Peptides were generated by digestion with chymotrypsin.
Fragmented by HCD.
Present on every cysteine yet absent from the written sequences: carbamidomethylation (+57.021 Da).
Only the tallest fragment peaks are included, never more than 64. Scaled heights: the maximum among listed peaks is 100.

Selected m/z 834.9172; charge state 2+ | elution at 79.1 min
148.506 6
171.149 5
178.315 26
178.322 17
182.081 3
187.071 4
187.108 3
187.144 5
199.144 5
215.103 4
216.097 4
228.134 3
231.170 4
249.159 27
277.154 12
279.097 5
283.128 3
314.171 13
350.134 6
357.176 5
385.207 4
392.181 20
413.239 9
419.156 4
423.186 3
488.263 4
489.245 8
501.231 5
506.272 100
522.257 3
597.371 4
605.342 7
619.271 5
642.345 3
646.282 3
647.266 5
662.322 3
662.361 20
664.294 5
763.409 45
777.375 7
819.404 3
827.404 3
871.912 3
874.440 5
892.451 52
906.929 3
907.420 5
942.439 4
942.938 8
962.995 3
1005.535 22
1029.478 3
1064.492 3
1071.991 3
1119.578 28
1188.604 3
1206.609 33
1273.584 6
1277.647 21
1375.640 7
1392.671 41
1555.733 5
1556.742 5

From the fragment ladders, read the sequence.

The 2+ precursor at m/z 834.9172 corresponds to a neutral mass of 1667.820 Da.

y series, read from the C-terminus, starting from water plus a proton (19.018):
y? 506.272: +487.254 = an unassigned stretch
y? 605.342: +99.070 = V
y? 662.361: +57.019 = G
y? 763.409: +101.048 = T
y? 892.451: +129.042 = E
y? 1005.535: +113.084 = L/I
y? 1119.578: +114.043 = N
y? 1206.609: +87.031 = S
y? 1277.647: +71.038 = A
y? 1392.671: +115.024 = D
y? 1555.733: +163.062 = Y
Spacing between the final y ion and MH+: 113.09 = L/I

b ladder, read from the N-terminal end, beginning with a proton (1.007):
b2 277.154: +276.147 = a gap that fits L/I + Y (order open)
b3 392.181: +115.027 = D
b? 664.294: +272.113 = an unassigned stretch
b? 777.375: +113.081 = L/I
b? 1064.492: +287.117 = a gap that fits T + W (order open)

From these steps alone: LYDASNLETGV{487.254}. I and L are not distinguished.

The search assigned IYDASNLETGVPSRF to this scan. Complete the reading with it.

PSRF weighs 487.254, for the gap of 487.254.
The whole peptide comes to 1667.816 Da, against 1667.820 measured.

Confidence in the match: confident
Ion assignments: y4 at 506.272, y5 at 605.342, y6 at 662.361, y7 at 763.409, y8 at 892.451, y9 at 1005.535, y10 at 1119.578, y11 at 1206.609, y12 at 1277.647, y13 at 1392.671, y14 at 1555.733, b2 at 277.154, b3 at 392.181, b6 at 664.294, b7 at 777.375, b10 at 1064.492, y4-H2O at 488.263, y4-NH3 at 489.245, y8-H2O at 874.440, y11-H2O at 1188.604, y13-NH3 at 1375.640, b6-H2O at 646.282, b6-NH3 at 647.266, a2 at 249.159, internal-DA at 187.071, internal-NL at 228.134, internal-YD at 279.097, internal-YDA at 350.134, internal-NLE at 357.176, y14 iso1 at 1556.742